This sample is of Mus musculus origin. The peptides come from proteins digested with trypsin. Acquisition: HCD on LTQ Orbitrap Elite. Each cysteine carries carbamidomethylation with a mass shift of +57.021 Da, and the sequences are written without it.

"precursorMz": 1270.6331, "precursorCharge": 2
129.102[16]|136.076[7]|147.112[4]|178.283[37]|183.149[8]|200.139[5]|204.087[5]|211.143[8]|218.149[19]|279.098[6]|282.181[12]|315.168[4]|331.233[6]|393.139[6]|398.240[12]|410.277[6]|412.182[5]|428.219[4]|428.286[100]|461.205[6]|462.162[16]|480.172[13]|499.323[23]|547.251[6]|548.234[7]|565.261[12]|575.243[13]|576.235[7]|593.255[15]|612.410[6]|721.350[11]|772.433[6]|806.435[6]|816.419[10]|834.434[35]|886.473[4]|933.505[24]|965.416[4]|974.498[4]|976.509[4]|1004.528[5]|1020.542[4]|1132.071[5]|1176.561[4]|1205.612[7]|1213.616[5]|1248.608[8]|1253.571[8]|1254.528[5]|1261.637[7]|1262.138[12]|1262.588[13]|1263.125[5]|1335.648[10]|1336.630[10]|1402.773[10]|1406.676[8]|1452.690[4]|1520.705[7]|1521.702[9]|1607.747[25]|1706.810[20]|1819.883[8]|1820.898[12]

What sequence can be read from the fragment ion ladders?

The precursor ion (m/z 1270.6331, charge 2+) has a neutral mass of 2539.252 Da.

y series from the C-terminal end, starting value H2O + H+ (19.018):
y1 147.112: +128.094 = K
y2 218.149: +71.037 = A
y3 331.233: +113.084 = L/I
y4 428.286: +97.053 = P
y5 499.323: +71.037 = A
y6 612.410: +113.087 = L/I
y7 772.433: +160.023 = C(+57.02)
y8 886.473: +114.040 = N
y 1248.608: +362.135 = a gap that this step does not resolve
y 1335.648: +87.040 = S
y 1406.676: +71.028 = A
y 1520.705: +114.029 = N
y 1607.747: +87.042 = S
y 1706.810: +99.063 = V
y 1819.883: +113.073 = L/I
From the final y ion to the whole peptide (MH+): 720.38 = a gap that this step does not resolve

Series: b; read from: N-terminus; start: a proton (1.007):
b2 279.098: +278.091 = maybe D + Y, or F + M, or M + M(+15.99); order not shown
b3 393.139: +114.041 = N
b4 480.172: +87.033 = S
b5 593.255: +113.083 = L/I
b6 721.350: +128.095 = K
b7 834.434: +113.084 = L/I
b8 933.505: +99.071 = V
b9 1020.542: +87.037 = S
b11 1205.612: +185.070 = maybe A + N, or G + Q; order not shown
b13 1452.690: +247.078 = maybe C(+57.02) + S; order not shown

Joining the ladders at b 1452.690 and y 1248.608: 160.03 = C(+57.02)
Joining the ladders at b 1452.690 and y 886.473: 202.10 = a mass that would fit T + T

Combined: [278.091]NSLKLVSNASC[202.10]NCLAPLAK. These steps give only the mass of each gap. Any L could be I.

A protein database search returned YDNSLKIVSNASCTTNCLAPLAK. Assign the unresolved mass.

The gap of 278.091 is YD, calculated 278.090.
The gap of 202.10 is TT, calculated 202.095.
The whole peptide comes to 2539.241 Da, against 2539.252 measured.

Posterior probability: 0.99
Interpreted peaks: 428.286: y4 | 834.434: b7 | 1607.747: y15 | 933.505: b8 | 499.323: y5 | 1706.810: y16 | 218.149: y2 | 462.162: b4-18 | 129.102: y1-18 | 593.255: b5 | 480.172: b4 | 575.243: b5-18 | 1820.898: y17 iso1 | 1262.138: prec-18^2 iso1 | 282.181: LAP internal | 565.261: a5 | 721.350: b6 | 816.419: b7-18 | 1335.648: y12 | 1521.702: y14 iso1 | 1819.883: y17 | 183.149: PL-28 internal | 211.143: PL internal | 1406.676: y13 | 1248.608: y11 | 1520.705: y14 | 576.235: b5-17 | 1205.612: b11 | 1261.637: prec-18^2 | 136.076: Imm-Y | 772.433: y7 | 806.435: a7 | 393.139: b3 | 279.098: b2 | 331.233: y3 | 410.277: y4-18 | 612.410: y6 | 200.139: y2-18 | 315.168: NSL internal | 886.473: y8 | 147.112: y1 | 1452.690: b13 | 1020.542: b9 | 974.498: y18^2